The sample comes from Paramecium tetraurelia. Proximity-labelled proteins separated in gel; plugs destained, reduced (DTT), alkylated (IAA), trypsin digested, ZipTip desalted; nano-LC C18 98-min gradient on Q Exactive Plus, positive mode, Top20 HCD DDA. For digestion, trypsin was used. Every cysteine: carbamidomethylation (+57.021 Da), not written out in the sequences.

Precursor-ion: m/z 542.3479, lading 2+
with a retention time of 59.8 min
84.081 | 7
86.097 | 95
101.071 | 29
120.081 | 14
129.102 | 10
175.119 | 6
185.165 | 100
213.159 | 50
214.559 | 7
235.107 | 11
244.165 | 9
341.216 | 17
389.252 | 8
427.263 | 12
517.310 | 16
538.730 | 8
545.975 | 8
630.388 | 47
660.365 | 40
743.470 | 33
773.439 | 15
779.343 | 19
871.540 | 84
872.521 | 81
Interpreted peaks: y(1) +R (175.119) | y(3) +TL (389.252) | y(4) +Q (517.310) | y(5) +L (630.388) | y(6) +L (743.470) | y(7) +Q (871.540) | b(2) +LV (213.159) | b(3) +Q (341.216) | y(7)-H2O^2+ (427.263) | a(2) (185.165) | imm(L/I) (86.097) | imm(Q) (101.071)
Candidate: LVQLLQTLR
P(correct): 0.99
Alternative assignments: none in contention
Modified residues: none | Monoisotopic mass: 1082.6812 Da | Precursor mass error: +0.1 ppm | Explained intensity: 68% | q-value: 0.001 | Neutral mass: 1082.681 Da